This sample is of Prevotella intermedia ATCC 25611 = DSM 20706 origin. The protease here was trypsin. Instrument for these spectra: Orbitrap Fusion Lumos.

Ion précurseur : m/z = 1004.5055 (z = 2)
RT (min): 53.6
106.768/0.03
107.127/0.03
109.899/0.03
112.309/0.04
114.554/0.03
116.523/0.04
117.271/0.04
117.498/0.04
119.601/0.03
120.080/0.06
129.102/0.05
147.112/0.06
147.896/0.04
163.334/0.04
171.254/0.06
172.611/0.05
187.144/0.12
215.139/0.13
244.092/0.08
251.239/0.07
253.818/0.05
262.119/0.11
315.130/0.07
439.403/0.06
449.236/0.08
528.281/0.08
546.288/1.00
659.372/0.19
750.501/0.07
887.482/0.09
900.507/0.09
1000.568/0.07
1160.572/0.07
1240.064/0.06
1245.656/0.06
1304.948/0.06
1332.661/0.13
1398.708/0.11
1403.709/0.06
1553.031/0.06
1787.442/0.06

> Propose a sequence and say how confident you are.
{"TLFNEASNMLDIIPSNTK": "secure"}

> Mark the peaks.
m/z 120.080: immonium F
m/z 129.102: y1-H2O
m/z 147.112: y1
m/z 187.144: a2
m/z 215.139: b2
m/z 244.092: internal-NE
m/z 262.119: internal-FN
m/z 315.130: internal-NEA
m/z 449.236: y4
m/z 528.281: y5-H2O
m/z 546.288: y5
m/z 659.372: y6
m/z 887.482: y8
m/z 1000.568: y9
m/z 1245.656: y11
m/z 1403.709: y13